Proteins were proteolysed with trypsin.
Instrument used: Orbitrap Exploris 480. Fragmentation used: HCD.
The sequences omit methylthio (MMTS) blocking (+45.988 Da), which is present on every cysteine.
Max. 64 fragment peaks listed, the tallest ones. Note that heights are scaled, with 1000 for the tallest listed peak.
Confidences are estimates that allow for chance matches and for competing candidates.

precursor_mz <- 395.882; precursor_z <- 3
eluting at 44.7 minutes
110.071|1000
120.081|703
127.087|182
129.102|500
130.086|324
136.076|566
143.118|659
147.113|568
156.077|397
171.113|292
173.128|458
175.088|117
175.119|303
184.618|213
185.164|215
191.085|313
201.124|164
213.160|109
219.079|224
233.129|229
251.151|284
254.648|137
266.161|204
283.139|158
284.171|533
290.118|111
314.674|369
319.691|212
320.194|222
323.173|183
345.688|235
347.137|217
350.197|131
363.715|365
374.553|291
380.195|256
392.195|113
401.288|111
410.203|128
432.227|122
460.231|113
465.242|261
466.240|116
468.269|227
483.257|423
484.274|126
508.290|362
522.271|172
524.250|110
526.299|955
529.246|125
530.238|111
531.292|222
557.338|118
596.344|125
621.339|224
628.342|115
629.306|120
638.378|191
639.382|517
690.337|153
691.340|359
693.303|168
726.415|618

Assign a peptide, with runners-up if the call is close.
M(ox)AAGISLELHK [confident]

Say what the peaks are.
110.071: imm H, 129.102: y1-H2O, 130.086: y1-NH3, 147.113: y1, 191.085: a2, 219.079: b2, 254.648: y4-H2O++, 266.161: y2-H2O, 283.139: b4-CH4SO, 284.171: y2, 290.118: b3, 320.194: y5++, 347.137: b4, 363.715: y6++, 380.195: int. ELH, 483.257: b6-CH4SO, 508.290: y4-H2O, 526.299: y4, 529.246: b6-H2O, 596.344: b7-CH4SO, 639.382: y5, 726.415: y6

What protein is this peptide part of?
Retinoid-inducible serine carboxypeptidase (Scpep1, Q920A6), residues 172 to 182.